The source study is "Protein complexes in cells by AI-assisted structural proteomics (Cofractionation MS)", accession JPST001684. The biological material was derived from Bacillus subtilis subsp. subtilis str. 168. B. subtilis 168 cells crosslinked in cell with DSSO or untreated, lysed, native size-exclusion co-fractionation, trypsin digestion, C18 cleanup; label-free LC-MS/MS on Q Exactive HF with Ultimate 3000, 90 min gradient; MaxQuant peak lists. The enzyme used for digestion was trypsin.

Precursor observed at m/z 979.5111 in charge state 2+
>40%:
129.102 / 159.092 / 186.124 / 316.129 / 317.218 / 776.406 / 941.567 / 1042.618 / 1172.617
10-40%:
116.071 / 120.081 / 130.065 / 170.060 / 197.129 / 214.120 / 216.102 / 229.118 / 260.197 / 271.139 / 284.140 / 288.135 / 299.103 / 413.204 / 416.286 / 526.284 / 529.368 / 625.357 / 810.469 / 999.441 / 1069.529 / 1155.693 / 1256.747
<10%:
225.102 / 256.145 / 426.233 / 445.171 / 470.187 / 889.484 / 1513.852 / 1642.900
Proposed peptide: WEEGGE[Methyl]TLTPSLDLVGKI
Confidence in the match: probable
Modified residues: methylation on E6; Formula: C88H140N20O30; Theoretical neutral mass: 1957.0044 Da; Precursor mass error: +1.6 ppm; Protein: Alkyl hydroperoxide reductase C (ahpC, P80239); Protein's organism: Bacillus subtilis; Order not fixed by the main ion series: W1-E2, G4-E6, P10-D13, K17-I18
Fragment matches: y_2 at 260.197; y_3 at 317.218; y_4 at 416.286; y_5 at 529.368; y_9 at 941.567; y_10 at 1042.618; y_11 at 1155.693; y_12 at 1256.747; y_15 at 1513.852; y_16 at 1642.900; b_2 at 316.129; b_3 at 445.171; b_9-H2O at 999.441; a_2 at 288.135; int(GK) at 186.124; int(LD) at 229.118; int(PSLD) at 413.204; int(PSLDL) at 526.284; int(PSLDLV) at 625.357; Imm-W at 159.092